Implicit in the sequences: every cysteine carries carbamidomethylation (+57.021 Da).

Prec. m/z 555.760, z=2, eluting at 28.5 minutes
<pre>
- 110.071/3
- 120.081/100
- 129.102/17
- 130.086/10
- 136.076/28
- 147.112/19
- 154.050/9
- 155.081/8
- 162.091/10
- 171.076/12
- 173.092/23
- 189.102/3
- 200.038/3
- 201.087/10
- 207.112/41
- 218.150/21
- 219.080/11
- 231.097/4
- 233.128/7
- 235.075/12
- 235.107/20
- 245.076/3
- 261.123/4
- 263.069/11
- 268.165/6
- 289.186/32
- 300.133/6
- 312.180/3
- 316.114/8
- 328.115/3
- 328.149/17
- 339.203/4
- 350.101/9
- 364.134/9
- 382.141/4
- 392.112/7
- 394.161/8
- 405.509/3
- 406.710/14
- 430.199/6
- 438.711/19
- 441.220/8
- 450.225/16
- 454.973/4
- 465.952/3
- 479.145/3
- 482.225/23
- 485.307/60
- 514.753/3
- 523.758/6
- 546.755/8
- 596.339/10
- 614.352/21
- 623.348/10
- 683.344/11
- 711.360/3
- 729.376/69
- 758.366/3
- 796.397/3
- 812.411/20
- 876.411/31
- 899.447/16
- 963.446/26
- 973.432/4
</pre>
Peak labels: 147.112: y1, 218.150: y2, 289.186: y3, 485.307: y5, 614.352: y6, 729.376: y7, 876.411: y8, 438.711: y8++, 963.446: y9, 482.225: y9++, 235.107: b2, 382.141: b3, 129.102: y1-H2O, 130.086: y1-NH3, 596.339: y6-H2O, 711.360: y7-H2O, 812.411: y8-CH4SO, 406.710: y8-CH4SO++, 430.199: y8-NH3++, 899.447: y9-CH4SO, 450.225: y9-CH4SO++, 364.134: b3-H2O, 207.112: a2, 523.758: precursor-CH4SO++, 546.755: precursor-H2O++, 235.075: internal SM[Oxidation], 245.076: internal DE, 263.069: internal M[Oxidation]D, 268.165: internal PVA, 339.203: internal PVAA, 350.101: internal SM[Oxidation]D, 392.112: internal M[Oxidation]DE, 479.145: internal SM[Oxidation]DE, 120.081: imm(F)
Candidate sequences:
1. FSM[Oxidation]DEPVAAK [99%]
Mods: oxidation on M3; Calculated mass: 1109.5063 Da; Protein's organism: Homo sapiens; Order not shown by the fragments: P6-V7

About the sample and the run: The specimen is from Homo sapiens. Fragment ions were generated by HCD.